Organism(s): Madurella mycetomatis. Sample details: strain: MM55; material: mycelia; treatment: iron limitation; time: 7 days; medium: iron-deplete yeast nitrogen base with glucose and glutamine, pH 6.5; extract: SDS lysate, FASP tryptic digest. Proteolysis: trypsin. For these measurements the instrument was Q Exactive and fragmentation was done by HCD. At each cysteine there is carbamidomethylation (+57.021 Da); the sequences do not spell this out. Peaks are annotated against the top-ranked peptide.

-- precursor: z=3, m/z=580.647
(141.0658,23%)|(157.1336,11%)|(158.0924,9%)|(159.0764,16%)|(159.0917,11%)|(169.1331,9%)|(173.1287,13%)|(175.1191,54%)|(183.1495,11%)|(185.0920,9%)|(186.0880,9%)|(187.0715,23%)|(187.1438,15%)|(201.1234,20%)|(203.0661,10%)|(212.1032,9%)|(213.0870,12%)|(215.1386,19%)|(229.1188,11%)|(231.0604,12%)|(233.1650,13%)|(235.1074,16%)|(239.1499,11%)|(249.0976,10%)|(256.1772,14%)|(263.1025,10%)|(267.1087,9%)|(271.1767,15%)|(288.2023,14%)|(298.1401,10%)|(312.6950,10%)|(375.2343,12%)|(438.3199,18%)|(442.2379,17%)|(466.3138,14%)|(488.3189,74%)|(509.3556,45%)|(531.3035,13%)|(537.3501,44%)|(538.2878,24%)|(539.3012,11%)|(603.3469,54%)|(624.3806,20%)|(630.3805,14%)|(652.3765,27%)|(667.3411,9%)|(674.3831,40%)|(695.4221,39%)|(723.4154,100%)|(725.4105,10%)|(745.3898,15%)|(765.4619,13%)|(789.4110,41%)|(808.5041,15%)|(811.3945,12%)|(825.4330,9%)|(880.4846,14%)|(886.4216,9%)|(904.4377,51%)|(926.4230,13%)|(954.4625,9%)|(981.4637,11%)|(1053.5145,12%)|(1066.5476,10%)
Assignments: 175.1191 y1 +R; 288.2023 y2 +I; 488.3189 y4 +SI; 603.3469 y5 +D; 674.3831 y6 +A; 789.4110 y7 +D; 904.4377 y8 +D; 187.0715 b2 +AD; 442.2379 b4 +VR; 652.3765 b6 +PI; 723.4154 b7 +A; 1066.5476 b10 +IDD; 158.0924 y1-NH3; 271.1767 y2-NH3; 886.4216 y8-H2O; 159.0764 a2; 624.3806 a6; 695.4221 a7; 173.1287 SI-CO internal; 201.1234 SI internal; 203.0661 DS internal; 229.1188 ID internal; 231.0604 DD internal; 256.1772 VR internal; 466.3138 VRPI internal
What it could be:
#1 ADVRPIAIDDADSIIR, 99%
Modifications: none; Monoisotopic mass: 1738.9214 Da; Share of listed intensity explained: 56%; Bonds covered: 11 of 15; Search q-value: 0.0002; Organism: Madurella mycetomatis; Measured neutral mass: 1738.919 Da; Cleavage: one end was not made by the enzyme; Residues the ladder does not order: A1-D2, V3-R4, P5-I6, S13-I14